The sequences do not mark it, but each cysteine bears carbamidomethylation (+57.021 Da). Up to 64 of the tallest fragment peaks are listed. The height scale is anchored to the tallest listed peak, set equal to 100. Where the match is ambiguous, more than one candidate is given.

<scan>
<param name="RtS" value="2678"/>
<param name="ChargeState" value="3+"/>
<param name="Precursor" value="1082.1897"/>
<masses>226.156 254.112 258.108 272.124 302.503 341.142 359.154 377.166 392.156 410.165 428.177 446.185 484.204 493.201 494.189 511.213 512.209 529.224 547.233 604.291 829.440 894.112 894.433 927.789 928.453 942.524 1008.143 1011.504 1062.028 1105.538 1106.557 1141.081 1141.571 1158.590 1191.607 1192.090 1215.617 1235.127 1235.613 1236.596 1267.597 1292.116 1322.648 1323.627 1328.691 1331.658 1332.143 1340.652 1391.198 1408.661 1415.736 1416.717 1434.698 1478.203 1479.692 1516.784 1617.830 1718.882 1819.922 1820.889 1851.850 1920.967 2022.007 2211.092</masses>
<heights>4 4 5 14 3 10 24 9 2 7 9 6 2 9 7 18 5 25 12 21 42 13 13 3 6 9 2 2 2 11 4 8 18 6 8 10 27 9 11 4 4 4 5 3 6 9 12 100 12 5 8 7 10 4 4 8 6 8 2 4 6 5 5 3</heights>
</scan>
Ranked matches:
#1 STTSSTPNSTASTTTTTTTSIGSEIPKPTGSDK - 0.99
Molecular formula: C131H222N36O59 | Mass error: -0.2 ppm | Precursor neutral mass: 3243.547 Da | Order taken from the database: S1-T3, S23-E24, P26-K27, P28-K33
Peak annotations: y6 at 604.291 | y8 at 829.440 | y9 at 942.524 | y11 at 1158.590 | y12 at 1215.617 | y13 at 1328.691 | y14 at 1415.736 | y15 at 1516.784 | y16 at 1617.830 | y17 at 1718.882 | y18 at 1819.922 | y19 at 1920.967 | y20 at 2022.007 | y20++ at 1011.504 | y21++ at 1062.028 | y22++ at 1105.538 | y23++ at 1141.081 | y24++ at 1191.607 | y25++ at 1235.127 | y26++ at 1292.116 | y27++ at 1340.652 | y28++ at 1391.198 | y29++ at 1434.698 | y30++ at 1478.203 | b4 at 377.166 | y11-NH3 at 1141.571 | y27-H2O++ at 1331.658 | y27-NH3++ at 1332.143 | b3-H2O at 272.124 | b4-H2O at 359.154 | b5-H2O at 446.185 | b6-H2O at 547.233 | internal PK at 226.156

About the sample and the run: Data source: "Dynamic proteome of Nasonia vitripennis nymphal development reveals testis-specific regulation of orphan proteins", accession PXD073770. Species: Nasonia vitripennis. Proteins were subjected to digestion with trypsin. MS used: Q Exactive HF.